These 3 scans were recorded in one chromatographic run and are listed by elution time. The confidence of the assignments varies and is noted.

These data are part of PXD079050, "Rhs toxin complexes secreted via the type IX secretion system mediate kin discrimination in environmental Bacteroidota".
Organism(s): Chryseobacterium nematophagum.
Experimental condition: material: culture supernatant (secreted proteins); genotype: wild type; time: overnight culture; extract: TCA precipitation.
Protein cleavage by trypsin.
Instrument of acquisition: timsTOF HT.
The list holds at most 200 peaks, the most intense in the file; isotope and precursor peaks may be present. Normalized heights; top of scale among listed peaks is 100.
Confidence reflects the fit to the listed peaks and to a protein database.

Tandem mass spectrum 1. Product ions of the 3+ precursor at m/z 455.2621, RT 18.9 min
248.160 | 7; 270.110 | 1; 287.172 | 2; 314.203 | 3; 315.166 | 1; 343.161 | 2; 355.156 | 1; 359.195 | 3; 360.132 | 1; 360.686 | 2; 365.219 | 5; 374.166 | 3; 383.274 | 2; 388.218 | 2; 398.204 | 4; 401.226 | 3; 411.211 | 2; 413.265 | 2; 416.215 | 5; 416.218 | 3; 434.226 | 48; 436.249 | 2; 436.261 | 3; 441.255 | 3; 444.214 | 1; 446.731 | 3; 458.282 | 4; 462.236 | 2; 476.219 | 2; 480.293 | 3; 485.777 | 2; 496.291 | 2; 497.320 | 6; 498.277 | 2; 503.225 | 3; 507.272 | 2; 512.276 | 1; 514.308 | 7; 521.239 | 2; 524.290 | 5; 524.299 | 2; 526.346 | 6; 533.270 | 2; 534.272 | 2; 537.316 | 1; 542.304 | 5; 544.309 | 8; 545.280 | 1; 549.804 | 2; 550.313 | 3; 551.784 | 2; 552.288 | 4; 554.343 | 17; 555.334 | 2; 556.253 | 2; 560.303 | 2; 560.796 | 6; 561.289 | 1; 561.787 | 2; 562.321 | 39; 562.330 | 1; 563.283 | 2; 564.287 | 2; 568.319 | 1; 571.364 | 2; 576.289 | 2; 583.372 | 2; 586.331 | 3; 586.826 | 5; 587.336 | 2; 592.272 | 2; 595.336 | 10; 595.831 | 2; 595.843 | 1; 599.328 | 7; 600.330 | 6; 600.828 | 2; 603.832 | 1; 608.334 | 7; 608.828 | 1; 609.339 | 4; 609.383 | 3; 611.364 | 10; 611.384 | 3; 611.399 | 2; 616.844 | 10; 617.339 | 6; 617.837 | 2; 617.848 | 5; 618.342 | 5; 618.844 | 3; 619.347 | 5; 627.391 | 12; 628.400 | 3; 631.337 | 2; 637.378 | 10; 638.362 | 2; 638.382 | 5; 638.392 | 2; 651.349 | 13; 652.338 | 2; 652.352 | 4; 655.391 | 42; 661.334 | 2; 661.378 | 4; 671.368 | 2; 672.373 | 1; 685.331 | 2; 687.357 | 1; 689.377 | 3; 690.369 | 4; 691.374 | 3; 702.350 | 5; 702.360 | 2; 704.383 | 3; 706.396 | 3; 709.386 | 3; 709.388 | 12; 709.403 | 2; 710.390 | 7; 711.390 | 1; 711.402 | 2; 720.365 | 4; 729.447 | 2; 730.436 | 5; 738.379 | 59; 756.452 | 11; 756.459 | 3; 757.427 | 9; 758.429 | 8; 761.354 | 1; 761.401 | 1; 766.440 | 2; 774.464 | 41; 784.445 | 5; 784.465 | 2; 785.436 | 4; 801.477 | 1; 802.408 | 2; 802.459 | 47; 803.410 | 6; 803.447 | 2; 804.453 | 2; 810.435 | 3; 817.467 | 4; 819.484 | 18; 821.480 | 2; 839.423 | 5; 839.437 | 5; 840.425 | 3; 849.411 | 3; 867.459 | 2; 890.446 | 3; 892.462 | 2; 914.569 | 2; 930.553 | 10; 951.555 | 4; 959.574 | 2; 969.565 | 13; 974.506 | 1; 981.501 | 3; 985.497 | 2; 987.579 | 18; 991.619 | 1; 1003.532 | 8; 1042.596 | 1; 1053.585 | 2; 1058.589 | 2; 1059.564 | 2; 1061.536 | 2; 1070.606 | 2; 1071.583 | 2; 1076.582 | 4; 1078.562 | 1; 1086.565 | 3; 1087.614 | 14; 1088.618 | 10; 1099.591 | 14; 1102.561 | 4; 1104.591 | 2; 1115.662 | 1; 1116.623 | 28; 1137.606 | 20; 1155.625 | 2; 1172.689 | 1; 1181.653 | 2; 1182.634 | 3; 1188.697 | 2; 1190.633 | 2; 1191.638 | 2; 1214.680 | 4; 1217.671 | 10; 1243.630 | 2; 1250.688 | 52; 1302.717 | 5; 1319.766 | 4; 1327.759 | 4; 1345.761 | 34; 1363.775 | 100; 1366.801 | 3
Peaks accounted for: 248.160 = y2, 315.166 = int(KGE), 359.195 = y3-H2O, 383.274 = b3, 416.215 = y4-H2O, 434.226 = y4, 441.255 = int(LRNG), 462.236 = int(FKGE), 480.293 = b4-NH3, 485.777 = b9-NH3++, 497.320 = b4, 526.346 = a5, 537.316 = b5-NH3, 544.309 = y5-H2O, 549.804 = b10-H2O++, 554.343 = b5, 560.303 = y10-H2O++, 560.796 = y10-NH3++, 562.321 = y5, 616.844 = y11-H2O++, 627.391 = a6, 628.400 = a6 isotope, 637.378 = b6-H2O, 638.362 = b6-NH3, 638.382 = b6-H2O isotope, 655.391 = b6, 709.388 = y6, 710.390 = y6 isotope, 711.390 = y6 2nd isotope, 774.464 = a7, 784.445 = b7-H2O, 785.436 = b7-NH3, 802.459 = b7, 810.435 = y7, 867.459 = y8, 930.553 = b8, 969.565 = b9-H2O, 981.501 = y9, 987.579 = b9, 1088.618 = a10, 1099.591 = b10-NH3, 1116.623 = b10, 1137.606 = y10, 1217.671 = b11, 1250.688 = y11, 1363.775 = precursor
Sequences that fit:
1) LLRNGTFKGETK | firm
Elemental formula: C60H102N18O18
Share of listed intensity explained: 53%
Apparently also in the isolation window: ATSTNAFAK (2+, m/z 455.74): 365.219 = y3, 651.349 = y6, 738.379 = y7, 839.423 = y8

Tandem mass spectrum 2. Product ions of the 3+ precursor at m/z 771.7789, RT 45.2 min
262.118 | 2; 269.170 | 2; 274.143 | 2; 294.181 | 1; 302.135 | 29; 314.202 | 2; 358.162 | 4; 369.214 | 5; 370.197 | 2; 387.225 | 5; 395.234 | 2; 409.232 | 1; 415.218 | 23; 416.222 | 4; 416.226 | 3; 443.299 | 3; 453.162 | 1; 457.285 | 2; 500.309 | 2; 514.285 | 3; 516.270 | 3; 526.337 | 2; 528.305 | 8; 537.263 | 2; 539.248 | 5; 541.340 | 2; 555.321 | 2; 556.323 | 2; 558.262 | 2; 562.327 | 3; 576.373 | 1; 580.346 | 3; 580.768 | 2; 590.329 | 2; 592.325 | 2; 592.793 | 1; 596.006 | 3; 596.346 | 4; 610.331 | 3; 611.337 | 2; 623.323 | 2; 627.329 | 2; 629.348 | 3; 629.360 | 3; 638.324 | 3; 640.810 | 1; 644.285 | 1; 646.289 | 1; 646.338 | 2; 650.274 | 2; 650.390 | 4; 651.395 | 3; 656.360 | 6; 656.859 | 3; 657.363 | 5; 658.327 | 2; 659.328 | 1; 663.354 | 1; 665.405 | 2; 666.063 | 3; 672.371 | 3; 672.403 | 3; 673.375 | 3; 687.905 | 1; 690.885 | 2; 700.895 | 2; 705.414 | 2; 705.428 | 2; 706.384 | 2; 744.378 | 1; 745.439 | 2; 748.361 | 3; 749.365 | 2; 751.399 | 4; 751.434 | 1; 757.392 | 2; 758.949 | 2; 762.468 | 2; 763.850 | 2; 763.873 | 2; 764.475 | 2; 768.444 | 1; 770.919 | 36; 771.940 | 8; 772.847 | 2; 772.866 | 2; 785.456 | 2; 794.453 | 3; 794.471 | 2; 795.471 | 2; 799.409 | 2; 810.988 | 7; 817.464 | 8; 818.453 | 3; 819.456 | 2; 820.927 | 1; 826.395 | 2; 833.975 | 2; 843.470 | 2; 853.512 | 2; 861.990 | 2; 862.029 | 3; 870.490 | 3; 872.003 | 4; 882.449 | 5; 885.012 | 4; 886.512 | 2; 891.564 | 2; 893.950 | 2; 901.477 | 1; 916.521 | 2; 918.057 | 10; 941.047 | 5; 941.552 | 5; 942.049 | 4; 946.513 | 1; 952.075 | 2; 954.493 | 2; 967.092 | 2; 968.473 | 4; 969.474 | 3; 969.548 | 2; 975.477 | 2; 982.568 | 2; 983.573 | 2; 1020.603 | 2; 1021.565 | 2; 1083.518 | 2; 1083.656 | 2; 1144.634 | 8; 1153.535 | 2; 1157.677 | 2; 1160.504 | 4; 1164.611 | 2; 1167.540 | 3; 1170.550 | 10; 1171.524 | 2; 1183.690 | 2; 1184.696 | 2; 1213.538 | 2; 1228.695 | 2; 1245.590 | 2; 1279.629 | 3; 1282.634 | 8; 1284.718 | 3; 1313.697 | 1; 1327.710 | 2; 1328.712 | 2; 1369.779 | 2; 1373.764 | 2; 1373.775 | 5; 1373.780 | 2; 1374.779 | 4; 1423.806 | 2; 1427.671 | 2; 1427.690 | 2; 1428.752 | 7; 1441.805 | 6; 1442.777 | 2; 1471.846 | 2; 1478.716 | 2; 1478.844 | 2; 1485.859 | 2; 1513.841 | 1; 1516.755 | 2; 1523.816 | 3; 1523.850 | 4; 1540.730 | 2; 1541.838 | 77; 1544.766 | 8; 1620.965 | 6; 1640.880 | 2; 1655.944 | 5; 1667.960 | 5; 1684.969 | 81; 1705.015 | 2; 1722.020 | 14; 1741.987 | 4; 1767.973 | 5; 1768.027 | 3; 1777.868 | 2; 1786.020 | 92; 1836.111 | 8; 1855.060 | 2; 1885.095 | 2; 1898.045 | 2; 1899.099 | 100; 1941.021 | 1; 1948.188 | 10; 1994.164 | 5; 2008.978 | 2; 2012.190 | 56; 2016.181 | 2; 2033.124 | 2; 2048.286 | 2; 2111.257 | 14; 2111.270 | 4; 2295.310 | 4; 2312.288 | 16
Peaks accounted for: 274.143 = a3, 302.135 = b3, 387.225 = a4, 409.232 = y7++, 415.218 = b4, 416.222 = b4 isotope, 416.226 = b4 isotope, 443.299 = y4, 500.309 = a5, 526.337 = y5-CH4SO, 528.305 = b5, 590.329 = y5, 629.348 = b6, 656.360 = int(PTITKD), 657.363 = int(PTITKD) isotope, 690.885 = b13-NH3++, 785.456 = y14-H2O++, 794.453 = y14++, 817.464 = y7, 833.975 = y15-H2O++, 885.012 = y16-NH3++, 916.521 = y8, 941.047 = y17-H2O++, 941.552 = y17-H2O++ isotope, 942.049 = y17-H2O++ 2nd isotope, 1144.634 = y10, 1284.718 = b12, 1373.775 = y12, 1374.779 = y12 isotope, 1478.844 = b14-H2O, 1620.965 = y15-CH4SO, 1667.960 = y15-NH3, 1684.969 = y15, 1722.020 = y16-CH4SO, 1768.027 = y16-H2O, 1786.020 = y16, 1899.099 = y17, 1948.188 = y18-CH4SO, 1994.164 = y18-H2O, 2012.190 = y18, 2111.257 = y19
Sequences that fit:
1) SDVIITPTITKDIVNIM[+15.9949]KAPK | firm
Elemental formula: C103H181N25O32S
Share of listed intensity explained: 50%

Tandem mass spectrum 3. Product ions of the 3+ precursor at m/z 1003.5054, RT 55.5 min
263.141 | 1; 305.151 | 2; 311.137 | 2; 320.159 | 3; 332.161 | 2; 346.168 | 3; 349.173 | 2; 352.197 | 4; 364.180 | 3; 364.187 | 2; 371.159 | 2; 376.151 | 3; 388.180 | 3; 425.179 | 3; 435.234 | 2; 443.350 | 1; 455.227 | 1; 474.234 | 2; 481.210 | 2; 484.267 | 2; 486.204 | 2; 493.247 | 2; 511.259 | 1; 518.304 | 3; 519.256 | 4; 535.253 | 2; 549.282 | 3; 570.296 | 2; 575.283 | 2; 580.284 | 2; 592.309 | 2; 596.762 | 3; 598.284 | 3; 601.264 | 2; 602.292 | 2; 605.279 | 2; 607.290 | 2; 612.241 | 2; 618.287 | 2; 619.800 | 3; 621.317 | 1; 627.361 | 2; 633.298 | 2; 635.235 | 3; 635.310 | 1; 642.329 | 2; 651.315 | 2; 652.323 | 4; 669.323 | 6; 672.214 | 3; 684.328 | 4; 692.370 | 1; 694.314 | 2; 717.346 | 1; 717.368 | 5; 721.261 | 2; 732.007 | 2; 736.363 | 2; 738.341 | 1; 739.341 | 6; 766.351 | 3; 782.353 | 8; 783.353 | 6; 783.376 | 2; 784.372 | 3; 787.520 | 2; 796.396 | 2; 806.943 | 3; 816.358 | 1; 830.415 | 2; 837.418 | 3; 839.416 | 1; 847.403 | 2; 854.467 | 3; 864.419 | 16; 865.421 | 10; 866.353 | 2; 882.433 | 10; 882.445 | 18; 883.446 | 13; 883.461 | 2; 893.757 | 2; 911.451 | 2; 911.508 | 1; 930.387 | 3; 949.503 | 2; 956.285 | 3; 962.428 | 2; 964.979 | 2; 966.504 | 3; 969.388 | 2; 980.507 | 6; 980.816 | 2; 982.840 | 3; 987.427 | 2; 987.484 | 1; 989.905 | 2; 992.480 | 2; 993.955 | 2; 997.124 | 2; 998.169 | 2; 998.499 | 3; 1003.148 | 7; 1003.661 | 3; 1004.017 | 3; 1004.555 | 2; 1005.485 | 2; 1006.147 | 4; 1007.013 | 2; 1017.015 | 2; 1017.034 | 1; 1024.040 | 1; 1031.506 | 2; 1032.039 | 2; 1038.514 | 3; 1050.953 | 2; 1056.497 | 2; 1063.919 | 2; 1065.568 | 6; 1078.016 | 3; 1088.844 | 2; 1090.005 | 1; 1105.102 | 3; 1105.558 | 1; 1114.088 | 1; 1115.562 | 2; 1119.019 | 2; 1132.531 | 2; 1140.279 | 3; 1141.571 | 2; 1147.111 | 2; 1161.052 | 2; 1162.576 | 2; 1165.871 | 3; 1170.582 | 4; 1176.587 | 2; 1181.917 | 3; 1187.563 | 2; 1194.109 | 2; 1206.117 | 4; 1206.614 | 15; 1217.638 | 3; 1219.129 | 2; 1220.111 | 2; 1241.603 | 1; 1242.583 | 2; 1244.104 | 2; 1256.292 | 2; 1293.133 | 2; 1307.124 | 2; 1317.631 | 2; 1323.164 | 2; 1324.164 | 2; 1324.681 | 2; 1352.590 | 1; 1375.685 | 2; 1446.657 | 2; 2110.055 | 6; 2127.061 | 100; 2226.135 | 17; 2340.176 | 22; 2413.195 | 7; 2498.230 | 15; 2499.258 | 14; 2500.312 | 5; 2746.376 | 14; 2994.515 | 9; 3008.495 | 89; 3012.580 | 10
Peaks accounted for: 263.141 = b2, 320.159 = int(TFA), 364.187 = b3, 371.159 = int(PTGD), 484.267 = int(VRPM), 493.247 = b4-H2O, 511.259 = b4, 570.296 = a5, 580.284 = b5-H2O, 598.284 = b5, 605.279 = int(PMGTFA), 651.315 = b6-H2O, 669.323 = b6, 766.351 = b7-NH3, 783.376 = b7, 864.419 = b8-H2O, 865.421 = b8-H2O isotope, 882.433 = b8, 882.445 = y24+++, 964.979 = y17++, 1007.013 = y18-NH3++, 1170.582 = y21++, 1206.117 = y22++, 1323.164 = y24++, 2110.055 = y19-NH3, 2127.061 = y19, 2226.135 = y20, 2340.176 = y21, 2498.230 = y23, 2746.376 = y25, 3008.495 = precursor
Sequences that fit:
1) YVTFSANVPTGDVDYLM[+15.9949]VRPMGTFAIK | fair
2) YVTFSANVPTGDVDYLMVRPM[+15.9949]GTFAIK | speculative
Localization is not certain.